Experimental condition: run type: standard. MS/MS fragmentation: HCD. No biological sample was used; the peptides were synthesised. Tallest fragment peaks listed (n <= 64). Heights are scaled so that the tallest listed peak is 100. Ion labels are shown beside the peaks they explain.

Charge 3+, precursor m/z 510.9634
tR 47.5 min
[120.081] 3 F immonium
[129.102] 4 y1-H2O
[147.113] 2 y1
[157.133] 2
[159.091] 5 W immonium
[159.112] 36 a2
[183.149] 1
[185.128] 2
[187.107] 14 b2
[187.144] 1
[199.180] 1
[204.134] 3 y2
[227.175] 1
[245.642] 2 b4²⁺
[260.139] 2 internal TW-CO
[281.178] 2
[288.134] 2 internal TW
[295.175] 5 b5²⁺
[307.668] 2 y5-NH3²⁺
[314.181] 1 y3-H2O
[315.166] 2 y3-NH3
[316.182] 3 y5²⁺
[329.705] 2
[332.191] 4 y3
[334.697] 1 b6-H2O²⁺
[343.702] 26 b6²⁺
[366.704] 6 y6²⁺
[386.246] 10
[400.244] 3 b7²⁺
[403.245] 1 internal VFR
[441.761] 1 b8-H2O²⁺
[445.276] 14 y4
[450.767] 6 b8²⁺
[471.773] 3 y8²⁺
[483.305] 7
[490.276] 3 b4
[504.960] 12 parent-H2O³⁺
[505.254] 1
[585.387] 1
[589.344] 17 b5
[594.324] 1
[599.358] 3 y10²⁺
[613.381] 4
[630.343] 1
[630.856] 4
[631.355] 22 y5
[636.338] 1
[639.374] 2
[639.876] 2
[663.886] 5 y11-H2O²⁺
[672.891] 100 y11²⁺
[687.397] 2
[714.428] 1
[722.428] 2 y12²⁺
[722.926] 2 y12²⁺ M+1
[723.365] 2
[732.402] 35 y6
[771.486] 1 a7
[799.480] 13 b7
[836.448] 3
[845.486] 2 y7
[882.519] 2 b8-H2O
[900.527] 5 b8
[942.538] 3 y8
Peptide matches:
- SVFRVPITWLQGK [almost certain]
Modifications: none
Molecular formula: C73H115N19O17
Monoisotopic mass: 1529.8718 Da
Matched intensity: 87%
Cleavages seen: 12 of 12
Observed mass: 1529.868 Da
Residues the ladder does not order: none